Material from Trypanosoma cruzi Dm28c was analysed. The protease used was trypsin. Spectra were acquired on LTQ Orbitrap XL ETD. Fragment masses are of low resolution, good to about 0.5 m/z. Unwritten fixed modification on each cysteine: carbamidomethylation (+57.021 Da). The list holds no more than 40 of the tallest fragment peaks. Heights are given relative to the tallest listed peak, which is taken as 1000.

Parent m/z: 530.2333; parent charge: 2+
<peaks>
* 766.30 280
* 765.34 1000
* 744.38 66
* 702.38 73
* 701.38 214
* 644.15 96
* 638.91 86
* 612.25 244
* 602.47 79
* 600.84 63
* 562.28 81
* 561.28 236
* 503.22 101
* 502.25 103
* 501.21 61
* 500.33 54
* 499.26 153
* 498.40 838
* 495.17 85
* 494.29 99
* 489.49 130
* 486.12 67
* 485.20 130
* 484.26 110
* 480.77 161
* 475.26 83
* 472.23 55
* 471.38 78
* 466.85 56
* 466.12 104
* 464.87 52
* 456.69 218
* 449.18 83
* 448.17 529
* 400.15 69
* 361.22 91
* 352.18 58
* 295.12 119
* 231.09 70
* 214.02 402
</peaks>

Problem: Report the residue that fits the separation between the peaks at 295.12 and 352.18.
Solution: The match is glycine (G): gap 57.06, residue mass 57.02.

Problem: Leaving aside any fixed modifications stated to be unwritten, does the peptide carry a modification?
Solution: Yep: oxidation on M2 and oxidation on M4.

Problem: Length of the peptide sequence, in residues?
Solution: Its length is 9 residues.

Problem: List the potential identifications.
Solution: FM[Oxidation]GM[Oxidation]ISADR - near certain

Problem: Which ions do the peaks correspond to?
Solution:
295.12: b2
352.18: b3
361.22: y3
448.17: y4
449.18: y4 iso1
456.69: y8++
561.28: y5
562.28: y5 iso1
612.25: b5
765.34: y7
766.30: y7 iso1

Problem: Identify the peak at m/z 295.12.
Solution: The ion b2 gives the peak at m/z 295.12; it corresponds to the first 2 residues (FM), charge 1+.

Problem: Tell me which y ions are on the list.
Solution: y3, y4, y5, y7 and y8.